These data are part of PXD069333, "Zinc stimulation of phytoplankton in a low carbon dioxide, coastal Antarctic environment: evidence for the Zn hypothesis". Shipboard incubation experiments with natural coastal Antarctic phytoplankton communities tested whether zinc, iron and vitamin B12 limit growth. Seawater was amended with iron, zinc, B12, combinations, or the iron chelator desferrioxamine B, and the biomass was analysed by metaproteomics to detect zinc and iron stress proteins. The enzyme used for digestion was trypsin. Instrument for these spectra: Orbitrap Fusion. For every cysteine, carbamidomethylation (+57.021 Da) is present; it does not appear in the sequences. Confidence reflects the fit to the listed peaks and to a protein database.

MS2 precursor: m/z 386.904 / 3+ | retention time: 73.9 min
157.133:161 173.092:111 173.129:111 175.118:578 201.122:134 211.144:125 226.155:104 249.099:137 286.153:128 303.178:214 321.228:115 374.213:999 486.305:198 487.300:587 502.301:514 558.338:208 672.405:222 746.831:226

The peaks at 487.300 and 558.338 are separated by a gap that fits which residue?
gap=71.038; residue=alanine (A); residue mass=71.037

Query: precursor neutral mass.
1157.690 Da, calculated as (m/z − 1.00728) × 3.

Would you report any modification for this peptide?
No modification to report.

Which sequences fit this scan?
KPLYVALAQR (prob. 0.99)

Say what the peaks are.
175.118 = y1, 211.144 = internal-PL, 226.155 = b2, 286.153 = y2-NH3, 303.178 = y2, 321.228 = b3-H2O, 374.213 = y3, 487.300 = y4, 502.301 = b4, 558.338 = y5, 672.405 = b6

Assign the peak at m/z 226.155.
The peak at m/z 226.155 is assigned to b2, which represents the first 2 residues (KP), charge 1+.